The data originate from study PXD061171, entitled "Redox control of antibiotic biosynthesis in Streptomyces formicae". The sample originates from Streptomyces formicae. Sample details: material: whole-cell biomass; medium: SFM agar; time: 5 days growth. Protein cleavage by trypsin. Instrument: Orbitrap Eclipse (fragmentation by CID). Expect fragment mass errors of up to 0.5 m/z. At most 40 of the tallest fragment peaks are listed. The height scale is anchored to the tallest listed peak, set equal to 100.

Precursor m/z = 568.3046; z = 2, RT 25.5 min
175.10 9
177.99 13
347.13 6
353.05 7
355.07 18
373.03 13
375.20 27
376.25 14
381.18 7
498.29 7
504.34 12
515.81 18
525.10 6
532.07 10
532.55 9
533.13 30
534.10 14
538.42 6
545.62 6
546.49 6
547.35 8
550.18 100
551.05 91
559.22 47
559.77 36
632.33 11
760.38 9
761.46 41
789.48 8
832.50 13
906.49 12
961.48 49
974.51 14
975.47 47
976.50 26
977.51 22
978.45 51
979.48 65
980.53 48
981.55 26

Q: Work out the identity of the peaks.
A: y1+ 175.10; y3+ 375.20; b1+ 376.25; b2+ or y4+ 504.34; p-H2O++ 559.22; y5+ or b3+ 632.33; y6+ 760.38; b4+ 761.46; b5+ 832.50; b6+ 961.48

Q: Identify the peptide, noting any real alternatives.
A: (+304.21)-AQQEAER
How sure: 0.99
Also possible: none found

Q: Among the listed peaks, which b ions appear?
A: b1, b4, b5 and b6.

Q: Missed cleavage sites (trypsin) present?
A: No missed cleavages.

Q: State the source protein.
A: Putative membrane protein (KY5_2045, A0A291Q6F1), residues 19 to 25.